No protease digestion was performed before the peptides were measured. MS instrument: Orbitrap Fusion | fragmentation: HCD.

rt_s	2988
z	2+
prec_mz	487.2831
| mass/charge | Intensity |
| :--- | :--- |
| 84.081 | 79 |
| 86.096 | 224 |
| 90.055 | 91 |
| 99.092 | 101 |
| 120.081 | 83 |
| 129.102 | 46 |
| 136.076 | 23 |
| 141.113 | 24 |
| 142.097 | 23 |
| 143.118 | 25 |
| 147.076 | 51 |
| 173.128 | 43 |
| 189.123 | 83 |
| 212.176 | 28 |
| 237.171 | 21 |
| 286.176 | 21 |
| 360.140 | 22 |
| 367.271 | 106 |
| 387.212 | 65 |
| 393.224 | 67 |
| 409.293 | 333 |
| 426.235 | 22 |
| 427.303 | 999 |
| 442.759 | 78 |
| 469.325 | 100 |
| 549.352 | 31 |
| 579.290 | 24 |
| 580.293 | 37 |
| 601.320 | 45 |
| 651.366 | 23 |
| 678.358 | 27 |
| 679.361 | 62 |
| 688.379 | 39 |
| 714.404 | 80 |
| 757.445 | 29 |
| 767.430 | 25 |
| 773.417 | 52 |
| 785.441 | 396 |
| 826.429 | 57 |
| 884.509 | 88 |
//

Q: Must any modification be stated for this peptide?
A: No, none to report.

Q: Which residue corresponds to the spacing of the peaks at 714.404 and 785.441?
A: The residue mass of alanine (A) is 71.037, which matches the gap of 71.037.

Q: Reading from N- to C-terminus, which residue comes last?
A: Alanine, symbol A.

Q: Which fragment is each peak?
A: 84.081 (immonium K-NH3); 86.096 (immonium L/I); 90.055 (y1); 189.123 (y2); 360.140 (int. TEE); 393.224 (b7²⁺); 442.759 (b8²⁺); 601.320 (b5); 714.404 (b6); 757.445 (a7); 767.430 (b7-H2O); 785.441 (b7); 884.509 (b8)

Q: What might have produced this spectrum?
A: {"KLTEELAVA": 0.99}